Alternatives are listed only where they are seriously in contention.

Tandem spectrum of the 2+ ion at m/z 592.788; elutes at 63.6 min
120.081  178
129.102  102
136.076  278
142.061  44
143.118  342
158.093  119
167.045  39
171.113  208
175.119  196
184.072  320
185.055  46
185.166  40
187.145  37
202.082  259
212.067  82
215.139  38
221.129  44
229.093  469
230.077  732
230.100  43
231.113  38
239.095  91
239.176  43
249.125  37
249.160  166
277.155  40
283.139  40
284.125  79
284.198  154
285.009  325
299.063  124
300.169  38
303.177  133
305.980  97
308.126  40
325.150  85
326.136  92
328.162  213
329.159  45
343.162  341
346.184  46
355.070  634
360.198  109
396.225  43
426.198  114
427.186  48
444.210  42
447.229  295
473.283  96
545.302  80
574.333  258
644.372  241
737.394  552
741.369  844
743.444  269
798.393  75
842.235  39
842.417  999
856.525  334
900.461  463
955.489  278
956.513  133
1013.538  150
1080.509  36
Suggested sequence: NDLTFFTNGR
Assignment confidence: 0.99
Chemical formula: C52H77N15O17
Calculated mass: 1183.5622 Da
Bonds covered: 6 of 9
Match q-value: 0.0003
Measured neutral mass: 1183.561 Da
Explained peaks:
842.417,y7
741.369,y6
230.077,b2
343.162,b3
447.229,y4
955.489,y8
202.082,a2
175.119,y1
120.081,imm F
158.093,y1-NH3
426.198,b4-H2O
326.136,b3-NH3
325.150,b3-H2O
212.067,b2-H2O
427.186,b4-NH3
346.184,y3
329.159,y3-NH3
444.210,b4

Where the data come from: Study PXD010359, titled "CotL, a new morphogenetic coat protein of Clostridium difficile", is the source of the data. The sample is from Clostridioides difficile 630. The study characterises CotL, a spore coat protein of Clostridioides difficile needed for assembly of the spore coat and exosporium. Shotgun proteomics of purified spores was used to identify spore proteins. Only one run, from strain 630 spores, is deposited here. Sample details: strain: 630; material: spores; extract: total spore proteins, urea 8 M. The digesting enzyme was trypsin. Acquisition details: instrument Q Exactive HF, fragmentation HCD.